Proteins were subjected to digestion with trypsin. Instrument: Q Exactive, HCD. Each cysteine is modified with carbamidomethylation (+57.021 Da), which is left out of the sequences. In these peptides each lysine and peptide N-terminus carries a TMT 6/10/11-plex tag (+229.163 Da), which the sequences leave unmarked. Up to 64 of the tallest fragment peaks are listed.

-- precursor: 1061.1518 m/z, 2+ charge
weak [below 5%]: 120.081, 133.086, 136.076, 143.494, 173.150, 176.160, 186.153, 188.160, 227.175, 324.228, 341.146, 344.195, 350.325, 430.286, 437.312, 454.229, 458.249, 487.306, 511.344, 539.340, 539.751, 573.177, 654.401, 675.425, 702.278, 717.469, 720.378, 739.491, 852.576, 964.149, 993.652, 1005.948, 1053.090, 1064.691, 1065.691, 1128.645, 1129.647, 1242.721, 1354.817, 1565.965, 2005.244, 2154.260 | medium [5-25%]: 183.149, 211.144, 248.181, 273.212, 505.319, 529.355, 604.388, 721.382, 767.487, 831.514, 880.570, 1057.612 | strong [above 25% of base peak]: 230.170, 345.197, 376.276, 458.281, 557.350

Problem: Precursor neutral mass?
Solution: Neutral mass = 2 × (m/z − 1.00728) = 2120.289 Da.

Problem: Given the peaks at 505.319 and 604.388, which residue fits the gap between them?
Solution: The match is valine (V): gap 99.069, residue mass 99.068.

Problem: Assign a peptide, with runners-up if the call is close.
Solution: N(deam)LVPLLLAPENLVEK (99%)

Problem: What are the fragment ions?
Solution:
- 376.276: y1
- 505.319: y2
- 604.388: y3
- 717.469: y4
- 831.514: y5
- 1057.612: y7
- 1128.645: y8
- 1354.817: y10
- 345.197: b1
- 458.281: b2
- 557.350: b3
- 654.401: b4
- 767.487: b5
- 880.570: b6
- 993.652: b7
- 1064.691: b8
- 487.306: y2-18
- 539.340: b3-18
- 430.286: a2
- 529.355: a3
- 739.491: a5
- 852.576: a6
- 183.149: internal-PL-28
- 211.144: internal-PL
- 227.175: internal-LL
- 324.228: internal-PLL
- 341.146: internal-PEN
- 437.312: internal-PLLL
- 454.229: internal-PENL
- 230.170: cleaved tag
- 1065.691: b8 13C
- 1129.647: y8 13C

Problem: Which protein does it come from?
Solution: Atlastin-2 (Atl2, Q6PA06), residues 326 to 340.

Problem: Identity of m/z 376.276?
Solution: The peak at m/z 376.276 is the ion y1, which here means the last residue (K), charge 1+.

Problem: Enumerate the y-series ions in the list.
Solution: y1, y2, y3, y4, y5, y7, y8 and y10.

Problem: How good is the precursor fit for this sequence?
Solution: That is an error of +1.3 ppm, since the calculated m/z is 1061.1504.